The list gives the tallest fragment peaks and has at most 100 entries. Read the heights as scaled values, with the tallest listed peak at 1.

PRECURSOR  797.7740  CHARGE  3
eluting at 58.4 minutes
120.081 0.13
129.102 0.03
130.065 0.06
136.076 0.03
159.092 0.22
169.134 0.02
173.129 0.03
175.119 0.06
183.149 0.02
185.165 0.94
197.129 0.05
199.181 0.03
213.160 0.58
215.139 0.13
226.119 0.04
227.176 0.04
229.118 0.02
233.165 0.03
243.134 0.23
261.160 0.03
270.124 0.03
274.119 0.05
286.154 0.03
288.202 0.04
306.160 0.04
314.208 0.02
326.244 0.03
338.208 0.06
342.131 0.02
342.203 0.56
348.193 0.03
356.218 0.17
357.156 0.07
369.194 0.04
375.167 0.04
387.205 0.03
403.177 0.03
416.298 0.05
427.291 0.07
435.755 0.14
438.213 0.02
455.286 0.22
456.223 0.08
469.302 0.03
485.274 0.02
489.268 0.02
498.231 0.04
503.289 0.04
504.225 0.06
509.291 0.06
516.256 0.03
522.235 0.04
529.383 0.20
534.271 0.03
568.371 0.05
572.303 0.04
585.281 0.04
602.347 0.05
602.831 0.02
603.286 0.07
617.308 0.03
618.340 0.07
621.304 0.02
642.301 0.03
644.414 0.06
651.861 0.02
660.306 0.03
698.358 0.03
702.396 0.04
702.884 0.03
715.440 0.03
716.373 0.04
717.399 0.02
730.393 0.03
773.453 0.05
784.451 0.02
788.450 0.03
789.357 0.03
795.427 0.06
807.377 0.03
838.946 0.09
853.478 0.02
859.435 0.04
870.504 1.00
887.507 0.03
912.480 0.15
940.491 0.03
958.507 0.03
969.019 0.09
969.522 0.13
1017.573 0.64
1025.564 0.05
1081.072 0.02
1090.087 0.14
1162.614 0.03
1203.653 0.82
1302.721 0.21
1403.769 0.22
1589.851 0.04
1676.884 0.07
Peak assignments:
m/z 175.119: y1 +R
m/z 288.202: y2 +I
m/z 416.298: y3 +K
m/z 529.383: y4 +I
m/z 644.414: y5 +D
m/z 773.453: y6 +E
m/z 870.504: y7 +P
m/z 435.755: y7(2+)
m/z 1017.573: y8 +F
m/z 509.291: y8(2+)
m/z 1203.653: y9 +W
m/z 1302.721: y10 +V
m/z 651.861: y10(2+)
m/z 1403.769: y11 +T
m/z 702.396: y11(2+)
m/z 1589.851: y12 +W
m/z 795.427: y12(2+)
m/z 1676.884: y13 +S
m/z 838.946: y13(2+)
m/z 912.480: y14(2+) +F
m/z 969.019: y15(2+) +L
m/z 1025.564: y16(2+) +I
m/z 1090.087: y17(2+) +E
m/z 213.160: b2 +VI
m/z 342.203: b3 +E
m/z 455.286: b4 +I
m/z 568.371: b5 +L
m/z 715.440: b6 +F
m/z 853.478: y7-NH3
m/z 1081.072: y17-H2O(2+)
m/z 185.165: a2
m/z 314.208: a3
m/z 427.291: a4
m/z 199.181: internal IL-CO
m/z 215.139: internal IE-CO
m/z 227.176: internal IL
m/z 229.118: internal DI
m/z 233.165: internal LF-CO
m/z 243.134: internal IE
m/z 261.160: internal LF
m/z 274.119: internal SW
m/z 286.154: internal VW
m/z 338.208: internal IEI-H2O
m/z 342.131: internal PED
m/z 348.193: internal LFS
m/z 356.218: internal IEI
m/z 357.156: internal SWT-H2O
m/z 369.194: internal WTV-H2O
m/z 375.167: internal SWT
m/z 387.205: internal WTV
m/z 469.302: internal IEIL
m/z 503.289: internal EILF
m/z 522.235: internal FSWT
m/z 534.271: internal LFSW
m/z 120.081: imm(F)
m/z 159.092: imm(W)
m/z 969.522: y15(2+) iso1
Match: VIEILFSWTVWFPEDIKIR
Confidence in the match: 99%
Close rivals: none
Elemental formula: C118H175N25O28; Calculated monoisotopic mass: 2390.3038 Da; Error: -1.5 ppm; Protein match: ADP-ribosylation factor-binding protein GGA2 (GGA2, Q9UJY4); Protein's organism: Homo sapiens; Precursor neutral mass: 2390.300 Da; Order not shown by the fragments: V1-I2

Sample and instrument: Sampled organism(s): Homo sapiens. Proteins were proteolysed with trypsin. Fragmentation = HCD.